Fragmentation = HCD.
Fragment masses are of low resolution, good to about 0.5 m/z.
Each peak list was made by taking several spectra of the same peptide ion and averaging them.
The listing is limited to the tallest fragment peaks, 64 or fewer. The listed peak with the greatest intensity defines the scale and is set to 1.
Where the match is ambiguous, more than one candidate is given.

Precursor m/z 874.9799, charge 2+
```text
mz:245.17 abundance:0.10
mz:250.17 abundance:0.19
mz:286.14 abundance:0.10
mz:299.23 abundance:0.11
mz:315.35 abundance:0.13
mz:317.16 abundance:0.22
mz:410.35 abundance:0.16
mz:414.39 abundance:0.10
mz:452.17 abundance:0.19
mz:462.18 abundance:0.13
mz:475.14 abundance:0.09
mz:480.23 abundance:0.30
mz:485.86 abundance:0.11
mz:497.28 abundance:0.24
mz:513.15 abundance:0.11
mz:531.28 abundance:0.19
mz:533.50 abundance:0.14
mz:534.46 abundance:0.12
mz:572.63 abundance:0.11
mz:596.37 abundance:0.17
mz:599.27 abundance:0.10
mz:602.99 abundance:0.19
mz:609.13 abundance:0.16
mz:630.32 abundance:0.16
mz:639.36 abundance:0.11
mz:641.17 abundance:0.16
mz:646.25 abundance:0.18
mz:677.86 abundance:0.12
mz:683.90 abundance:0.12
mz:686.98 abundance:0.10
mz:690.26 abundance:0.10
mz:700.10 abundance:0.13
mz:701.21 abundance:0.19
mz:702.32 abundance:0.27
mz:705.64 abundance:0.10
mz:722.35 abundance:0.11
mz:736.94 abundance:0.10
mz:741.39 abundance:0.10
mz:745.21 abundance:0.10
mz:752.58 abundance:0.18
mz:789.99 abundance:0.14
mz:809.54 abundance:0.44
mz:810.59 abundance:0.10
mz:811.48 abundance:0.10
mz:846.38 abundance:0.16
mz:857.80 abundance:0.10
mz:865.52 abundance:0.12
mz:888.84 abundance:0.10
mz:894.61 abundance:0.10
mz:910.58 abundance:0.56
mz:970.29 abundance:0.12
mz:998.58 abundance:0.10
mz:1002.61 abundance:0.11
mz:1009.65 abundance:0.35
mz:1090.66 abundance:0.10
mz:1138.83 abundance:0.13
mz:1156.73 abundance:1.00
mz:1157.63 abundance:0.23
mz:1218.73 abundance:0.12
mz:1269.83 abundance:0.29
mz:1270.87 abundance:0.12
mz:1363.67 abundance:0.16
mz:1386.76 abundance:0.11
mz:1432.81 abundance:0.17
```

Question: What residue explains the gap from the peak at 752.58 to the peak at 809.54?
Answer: They sit 56.96 apart, and that matches glycine (G) (residue mass 57.02).

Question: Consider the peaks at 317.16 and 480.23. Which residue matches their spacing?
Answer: With a residue mass of 163.06, tyrosine (Y) matches the gap of 163.07.

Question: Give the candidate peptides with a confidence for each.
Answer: TTNYIFVTGGVVSSL[Label:13C(6)]GK (99%)

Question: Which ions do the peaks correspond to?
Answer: 410.35 [y4] | 497.28 [y5] | 596.37 [y6] | 752.58 [y8] | 809.54 [y9] | 910.58 [y10] | 1009.65 [y11] | 1156.73 [y12] | 1269.83 [y13] | 1432.81 [y14] | 317.16 [b3] | 480.23 [b4] | 299.23 [b3-H2O] | 462.18 [b4-H2O] | 722.35 [b6-H2O] | 452.17 [a4] | 811.48 [a7] | 810.59 [y9+i] | 1157.63 [y12+i] | 1270.87 [y13+i]

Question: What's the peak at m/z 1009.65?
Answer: The ion observed at m/z 1009.65 is y11. It represents the last 11 residues (VTGGVVSSLGK), charge 1+.

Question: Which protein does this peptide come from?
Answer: CTP synthase (pyrG, P0A7E5), residues 2 to 18.

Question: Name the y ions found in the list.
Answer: y4, y5, y6, y8, y9, y10, y11, y12, y13 and y14.